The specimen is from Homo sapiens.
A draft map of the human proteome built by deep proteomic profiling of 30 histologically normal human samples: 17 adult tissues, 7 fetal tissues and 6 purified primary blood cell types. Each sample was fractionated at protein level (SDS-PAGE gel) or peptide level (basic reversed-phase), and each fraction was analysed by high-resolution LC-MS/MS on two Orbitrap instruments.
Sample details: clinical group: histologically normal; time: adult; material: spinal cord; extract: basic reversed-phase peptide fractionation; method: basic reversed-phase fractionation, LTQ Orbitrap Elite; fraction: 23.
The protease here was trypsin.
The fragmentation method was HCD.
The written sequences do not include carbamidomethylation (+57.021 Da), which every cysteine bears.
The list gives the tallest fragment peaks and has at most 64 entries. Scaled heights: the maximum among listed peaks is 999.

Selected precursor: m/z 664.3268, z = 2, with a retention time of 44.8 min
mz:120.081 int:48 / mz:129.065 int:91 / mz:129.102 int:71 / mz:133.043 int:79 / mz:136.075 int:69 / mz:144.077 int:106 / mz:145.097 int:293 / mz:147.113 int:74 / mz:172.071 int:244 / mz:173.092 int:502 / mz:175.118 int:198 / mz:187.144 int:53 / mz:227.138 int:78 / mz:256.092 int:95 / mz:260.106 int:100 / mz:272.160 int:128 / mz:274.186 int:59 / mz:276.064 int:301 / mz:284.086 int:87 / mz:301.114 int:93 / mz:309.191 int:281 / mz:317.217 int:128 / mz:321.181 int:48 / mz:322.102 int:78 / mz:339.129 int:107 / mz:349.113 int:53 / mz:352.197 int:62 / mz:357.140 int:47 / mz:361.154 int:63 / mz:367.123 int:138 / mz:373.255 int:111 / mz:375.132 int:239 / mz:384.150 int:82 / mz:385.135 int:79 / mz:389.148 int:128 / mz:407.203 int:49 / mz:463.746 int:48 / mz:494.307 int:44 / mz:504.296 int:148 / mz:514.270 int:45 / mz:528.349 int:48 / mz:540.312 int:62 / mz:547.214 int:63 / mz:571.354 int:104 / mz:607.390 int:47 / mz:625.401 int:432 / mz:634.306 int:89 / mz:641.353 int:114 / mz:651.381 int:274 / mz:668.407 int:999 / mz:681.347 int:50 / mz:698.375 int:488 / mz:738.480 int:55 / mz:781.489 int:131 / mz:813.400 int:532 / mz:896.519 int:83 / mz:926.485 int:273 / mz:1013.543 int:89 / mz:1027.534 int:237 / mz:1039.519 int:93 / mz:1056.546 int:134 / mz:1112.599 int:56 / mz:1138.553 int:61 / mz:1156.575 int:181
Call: (+43.01)-QETLDGHMVVR (very strong, 99%)
PTMs: carbamylation on the N-terminus | Explained intensity: 35% | Protein match: Neural cell adhesion molecule 1 (NCAM1, P13591) | Position in protein: 362-372 | Protein's organism: Homo sapiens | Precursor neutral mass: 1326.639 Da
Ion assignments:
| m/z | ion |
|---|---|
| 813.400 | y7 |
| 698.375 | y6 |
| 926.485 | y8 |
| 172.071 | b1 |
| 1027.534 | y9 |
| 175.118 | y1 |
| 1156.575 | y10 |
| 504.296 | y4 |
| 641.353 | y5 |
| 373.255 | y3 |
| 144.077 | a1 |
| 301.114 | b2 |
| 284.086 | b2-NH3 |
| 384.150 | b3-H2O |
| 385.135 | b3-NH3 |
| 274.186 | y2 |
| 681.347 | y6-NH3 |
| 407.203 | y7++ |
| 321.181 | y5++ |
| 463.746 | y8++ |
| 514.270 | y9++ |